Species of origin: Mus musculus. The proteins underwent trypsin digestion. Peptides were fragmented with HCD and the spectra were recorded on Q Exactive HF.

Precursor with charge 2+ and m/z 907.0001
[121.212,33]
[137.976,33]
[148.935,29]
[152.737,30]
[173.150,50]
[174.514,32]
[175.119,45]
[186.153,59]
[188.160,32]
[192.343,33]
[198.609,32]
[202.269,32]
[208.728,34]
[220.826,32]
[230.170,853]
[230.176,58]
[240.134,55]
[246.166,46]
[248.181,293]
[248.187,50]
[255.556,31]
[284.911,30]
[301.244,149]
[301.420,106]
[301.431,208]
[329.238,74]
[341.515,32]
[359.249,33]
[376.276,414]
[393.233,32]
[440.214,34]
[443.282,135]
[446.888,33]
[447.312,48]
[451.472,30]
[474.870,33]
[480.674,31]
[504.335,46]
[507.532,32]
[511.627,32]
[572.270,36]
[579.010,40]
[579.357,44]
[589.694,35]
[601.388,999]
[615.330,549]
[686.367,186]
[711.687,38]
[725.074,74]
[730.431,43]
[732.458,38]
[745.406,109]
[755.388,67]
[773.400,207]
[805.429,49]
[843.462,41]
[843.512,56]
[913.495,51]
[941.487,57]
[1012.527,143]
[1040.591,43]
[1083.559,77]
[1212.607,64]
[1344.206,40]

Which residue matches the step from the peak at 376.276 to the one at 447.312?
Between the peaks lies a gap of 71.036, matching alanine (A), for which the residue mass is 71.037.

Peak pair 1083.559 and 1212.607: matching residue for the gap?
They sit 129.048 apart, and that matches glutamate (E) (residue mass 129.043).

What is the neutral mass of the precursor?
1811.986 Da, obtained as 2 × (m/z − 1.00728).

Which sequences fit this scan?
1) [+229.1629]-VNGDASPAAAEPGAK[+229.1629] [confident, 99%]

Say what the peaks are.
230.170: whole tag | 240.134: int(PAA) | 301.244: a1 | 329.238: b1 | 359.249: y1-NH3 | 376.276: y1 | 440.214: int(PAAAE) | 443.282: b2 | 447.312: y2 | 504.335: y3 | 601.388: y4 | 615.330: b4 | 686.367: b5 | 730.431: y5 | 745.406: a6 | 755.388: b6-H2O | 773.400: b6 | 913.495: a8 | 941.487: b8 | 1012.527: b9 | 1040.591: y9 | 1083.559: b10 | 1212.607: b11

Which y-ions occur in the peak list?
y1, y2, y3, y4, y5 and y9.

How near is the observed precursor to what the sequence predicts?
The theoretical value, m/z 906.9964, yields a relative error of +4.0 ppm.